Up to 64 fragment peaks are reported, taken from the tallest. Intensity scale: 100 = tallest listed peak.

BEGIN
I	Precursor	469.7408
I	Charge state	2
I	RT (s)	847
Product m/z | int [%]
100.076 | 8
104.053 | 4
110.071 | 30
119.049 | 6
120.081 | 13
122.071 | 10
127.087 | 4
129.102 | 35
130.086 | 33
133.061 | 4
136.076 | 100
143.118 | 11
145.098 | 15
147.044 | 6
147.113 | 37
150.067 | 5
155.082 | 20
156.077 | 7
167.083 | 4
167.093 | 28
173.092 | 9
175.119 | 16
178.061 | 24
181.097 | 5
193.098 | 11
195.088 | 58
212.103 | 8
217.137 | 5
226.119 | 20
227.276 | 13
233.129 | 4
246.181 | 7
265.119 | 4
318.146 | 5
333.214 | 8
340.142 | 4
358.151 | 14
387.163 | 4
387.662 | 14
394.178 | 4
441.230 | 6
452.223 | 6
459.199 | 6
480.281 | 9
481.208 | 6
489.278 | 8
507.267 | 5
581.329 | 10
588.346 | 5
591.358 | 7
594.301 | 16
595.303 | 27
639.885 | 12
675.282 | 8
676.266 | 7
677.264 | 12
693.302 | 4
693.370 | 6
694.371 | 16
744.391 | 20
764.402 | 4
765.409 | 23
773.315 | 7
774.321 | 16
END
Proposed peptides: {"GHYTFSVK": "99%"}
Modified residues: none
Chemical formula: C44H63N11O12
Precursor mass error: +1.4 ppm
Intensity explained: 50%
Bonds covered: 7 of 7
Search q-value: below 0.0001
Precursor neutral mass: 937.467 Da
Residues whose order the peaks leave open: none
Labelled peaks: y1 147.113, y2 246.181, y3 333.214, y4 480.281, y5 581.329, y6 744.391, y7^2+ 441.230, b2 195.088, b3 358.151, b4 459.199, b6 693.302, y1-18 129.102, y1-17 130.086, b3-18 340.142, b6-18 675.282, a2 167.093, YT internal 265.119, imm. H 110.071, imm. F 120.081, imm. Y 136.076

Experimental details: Proteins were proteolysed with trypsin. Precursors were fragmented using HCD.